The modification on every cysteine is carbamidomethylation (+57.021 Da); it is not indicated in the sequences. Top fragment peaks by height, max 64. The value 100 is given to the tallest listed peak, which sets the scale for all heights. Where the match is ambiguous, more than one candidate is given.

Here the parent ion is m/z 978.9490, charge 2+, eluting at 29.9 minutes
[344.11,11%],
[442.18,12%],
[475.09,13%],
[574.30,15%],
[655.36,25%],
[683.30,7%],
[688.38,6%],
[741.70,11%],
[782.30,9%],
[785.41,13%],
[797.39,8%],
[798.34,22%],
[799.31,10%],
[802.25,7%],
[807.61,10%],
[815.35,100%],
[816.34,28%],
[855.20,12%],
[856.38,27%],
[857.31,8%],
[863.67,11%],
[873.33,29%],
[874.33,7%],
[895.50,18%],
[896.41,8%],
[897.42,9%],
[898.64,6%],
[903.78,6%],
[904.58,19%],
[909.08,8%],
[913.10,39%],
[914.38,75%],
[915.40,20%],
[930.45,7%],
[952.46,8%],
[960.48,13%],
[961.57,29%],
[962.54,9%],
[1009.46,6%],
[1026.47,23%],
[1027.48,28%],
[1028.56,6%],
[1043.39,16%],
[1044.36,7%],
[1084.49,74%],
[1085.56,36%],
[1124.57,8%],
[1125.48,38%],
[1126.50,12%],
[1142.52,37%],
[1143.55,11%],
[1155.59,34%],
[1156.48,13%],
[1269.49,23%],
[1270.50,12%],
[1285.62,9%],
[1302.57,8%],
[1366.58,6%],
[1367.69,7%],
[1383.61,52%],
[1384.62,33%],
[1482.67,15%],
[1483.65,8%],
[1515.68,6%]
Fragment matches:
b(3) 344.11
y(4) 442.18
b(4) 475.09
b(5) 574.30
y(7) 655.36
y(14)-H2O²⁺ 683.30
b(6) 688.38
b(7)-NH3 785.41
y(8)-H2O 797.39
y(8)-NH3 or y(16)-H2O²⁺ 798.34
b(7) 802.25
y(16)²⁺ 807.61
y(8) 815.35
y(8) iso1 816.34
b(8)-NH3 856.38
b(8)-NH3 iso1 857.31
b(8) 873.33
b(8) iso1 874.33
y(9)-NH3 897.42
b(18)²⁺ 913.10
y(9) 914.38
y(9) iso1 915.40
b(9) 930.45
y(10)-H2O 1009.46
b(10)-NH3 1026.47
y(10) 1027.48
y(10) iso1 1028.56
b(10) 1043.39
b(10) iso1 1044.36
y(11) 1084.49
y(11) iso1 1085.56
b(11)-H2O 1124.57
b(11)-NH3 1125.48
b(11)-NH3 iso1 1126.50
b(11) 1142.52
b(11) iso1 1143.55
y(12) 1155.59
y(12) iso1 1156.48
y(13) 1269.49
y(13) iso1 1270.50
b(12)-NH3 1285.62
b(12) 1302.57
y(14)-NH3 1366.58
y(14) 1383.61
y(14) iso1 1384.62
y(15) 1482.67
y(15) iso1 1483.65
b(15) 1515.68
Possible sequences: {"DDLMVNNAGLVCGGVHTAN": "99%"}
Matched intensity: 85%; Backbone bonds with an ion: 12 of 18; Organism: Mycobacterium tuberculosis; Termini: one end was not made by the enzyme; Order taken from the database: D1-L3, G13-V15, H16-A18

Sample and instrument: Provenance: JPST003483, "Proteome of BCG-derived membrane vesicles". The origin of the sample is Mycobacterium tuberculosis variant bovis BCG. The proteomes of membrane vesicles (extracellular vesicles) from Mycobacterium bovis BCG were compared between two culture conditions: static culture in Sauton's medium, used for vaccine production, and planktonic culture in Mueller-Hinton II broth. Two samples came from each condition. Vesicle proteins (10 µg) separated by 12% SDS-PAGE, Coomassie stained, 4 gel pieces per lane excised, reduced, alkylated, trypsin in-gel digested; nanoLC-MS/MS on Orbitrap Velos Pro with Advance UHPLC. Sample details: strain: BCG; material: membrane vesicles; extract: SDS-PAGE in-gel tryptic digest. The proteins had been digested by trypsin. The instrument in this experiment was LTQ Orbitrap Velos Pro. Fragment masses are of low resolution, good to about 0.5 m/z.